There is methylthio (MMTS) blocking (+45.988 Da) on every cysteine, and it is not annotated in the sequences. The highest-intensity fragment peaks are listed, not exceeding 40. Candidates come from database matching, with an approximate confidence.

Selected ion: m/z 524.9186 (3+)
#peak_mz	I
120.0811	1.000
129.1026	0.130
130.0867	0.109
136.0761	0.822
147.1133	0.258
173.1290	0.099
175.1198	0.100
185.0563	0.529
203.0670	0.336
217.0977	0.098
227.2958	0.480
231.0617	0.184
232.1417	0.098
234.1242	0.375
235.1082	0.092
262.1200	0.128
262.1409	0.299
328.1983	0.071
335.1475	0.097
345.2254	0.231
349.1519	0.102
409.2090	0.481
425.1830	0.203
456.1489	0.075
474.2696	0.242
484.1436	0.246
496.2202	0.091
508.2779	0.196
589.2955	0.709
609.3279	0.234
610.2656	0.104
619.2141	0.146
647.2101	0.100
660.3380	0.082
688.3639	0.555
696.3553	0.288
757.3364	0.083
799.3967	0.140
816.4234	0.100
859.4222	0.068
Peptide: NFYANFQVDEIGR, very strong, 99%
Modifications: none; Error: -1.8 ppm; Share of listed intensity explained: 54%; Cleavages seen: 11 of 12; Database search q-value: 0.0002; Residues the ladder does not order: N1-F2
Annotation: 175.1198 [y1], 232.1417 [y2], 345.2254 [y3], 474.2696 [y4], 589.2955 [y5], 688.3639 [y6], 816.4234 [y7], 262.1200 [b2], 425.1830 [b3], 496.2202 [b4], 610.2656 [b5], 757.3364 [b6], 328.1983 [y3-NH3], 799.3967 [y7-NH3], 234.1242 [a2], 235.1082 [int YA], 349.1519 [int YAN], 120.0811 [imm(F)], 136.0761 [imm(Y)]

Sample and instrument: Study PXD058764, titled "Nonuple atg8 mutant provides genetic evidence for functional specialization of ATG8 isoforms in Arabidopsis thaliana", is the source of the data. Species: Arabidopsis thaliana. Experimental condition: strain: Col-0; material: seedlings, 7-day-old; extract: streptavidin pull-down of biotinylated proteins, on-bead trypsin digest. The peptides come from proteins digested with trypsin. Fragment spectra were generated by HCD and measured on Orbitrap Exploris 480.